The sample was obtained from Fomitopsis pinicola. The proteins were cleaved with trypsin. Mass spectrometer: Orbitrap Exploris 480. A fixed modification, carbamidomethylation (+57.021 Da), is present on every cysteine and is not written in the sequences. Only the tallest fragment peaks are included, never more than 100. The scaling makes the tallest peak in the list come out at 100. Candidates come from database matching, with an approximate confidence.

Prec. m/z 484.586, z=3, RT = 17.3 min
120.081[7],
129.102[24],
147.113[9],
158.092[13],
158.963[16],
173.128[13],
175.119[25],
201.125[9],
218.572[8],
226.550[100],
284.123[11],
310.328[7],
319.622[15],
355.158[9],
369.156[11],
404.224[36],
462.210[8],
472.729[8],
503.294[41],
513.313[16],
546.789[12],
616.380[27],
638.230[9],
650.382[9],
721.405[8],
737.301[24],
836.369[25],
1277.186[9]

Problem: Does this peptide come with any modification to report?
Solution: Yes, it carries oxidation on M1.

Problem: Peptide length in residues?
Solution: It contains 13 residues.

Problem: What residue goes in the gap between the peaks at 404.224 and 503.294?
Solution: The spacing of 99.070 matches valine (V), whose residue mass is 99.068.

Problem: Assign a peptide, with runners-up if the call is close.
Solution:
* M(ox)SHHEVVIVAASR (prob. 0.95)

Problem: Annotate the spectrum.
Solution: 503.294: y5, 404.224: y4, 616.380: y6, 836.369: b7, 175.119: y1, 737.301: b6, 319.622: b5(2+), 158.092: y1-NH3, 369.156: b6(2+), 638.230: b5